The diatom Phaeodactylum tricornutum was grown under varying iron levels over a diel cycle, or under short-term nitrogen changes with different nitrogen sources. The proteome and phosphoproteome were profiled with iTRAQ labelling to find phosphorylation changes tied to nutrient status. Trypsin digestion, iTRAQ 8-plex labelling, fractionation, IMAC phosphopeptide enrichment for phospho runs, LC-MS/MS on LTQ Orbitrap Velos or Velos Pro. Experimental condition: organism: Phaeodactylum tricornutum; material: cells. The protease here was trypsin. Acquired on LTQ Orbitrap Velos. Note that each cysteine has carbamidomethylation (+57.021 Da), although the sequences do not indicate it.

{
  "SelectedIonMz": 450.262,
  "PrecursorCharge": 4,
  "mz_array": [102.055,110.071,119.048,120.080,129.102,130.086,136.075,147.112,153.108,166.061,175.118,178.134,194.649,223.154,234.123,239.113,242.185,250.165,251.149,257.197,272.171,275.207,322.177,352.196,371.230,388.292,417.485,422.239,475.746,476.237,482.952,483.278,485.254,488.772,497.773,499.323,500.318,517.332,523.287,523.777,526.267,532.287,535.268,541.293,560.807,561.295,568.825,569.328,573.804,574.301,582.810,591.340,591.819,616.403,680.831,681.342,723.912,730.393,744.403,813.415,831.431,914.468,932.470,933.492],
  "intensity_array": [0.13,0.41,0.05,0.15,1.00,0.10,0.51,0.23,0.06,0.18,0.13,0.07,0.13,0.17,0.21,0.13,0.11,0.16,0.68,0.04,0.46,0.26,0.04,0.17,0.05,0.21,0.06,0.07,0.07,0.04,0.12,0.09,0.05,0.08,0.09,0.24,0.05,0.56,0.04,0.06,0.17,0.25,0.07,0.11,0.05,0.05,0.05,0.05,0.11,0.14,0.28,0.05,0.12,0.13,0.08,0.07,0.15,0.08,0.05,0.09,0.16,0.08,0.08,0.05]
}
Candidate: LHTPLRFESTVELKK
Match probability: 0.99
Other contenders: none
Modifications: none
Molecular formula: C82H136N22O23
Theoretical neutral mass: 1797.0149 Da
Intensity explained: 63%
Backbone bonds with an ion: 9 of 14
Observed mass: 1797.019 Da
Peak assignments: 102.055 = E immonium | 110.071 = H immonium | 120.080 = F immonium | 129.102 = y1-H2O | 130.086 = y1-NH3 | 147.112 = y1 | 194.649 = y3++ | 223.154 = a2 | 239.113 = internal HT | 242.185 = internal LK | 250.165 = y4-H2O++ | 251.149 = b2 | 257.197 = y2-H2O | 275.207 = y2 | 352.196 = b3 | 371.230 = internal ELK | 388.292 = y3 | 482.952 = y12+++ | 488.772 = b8-H2O++ | 497.773 = b8++ | 499.323 = y4-H2O | 517.332 = y4 | 532.287 = b9-H2O++ | 541.293 = b9++ | 582.810 = b10-H2O++ | 591.819 = b10++ | 616.403 = y5 | 723.912 = y12++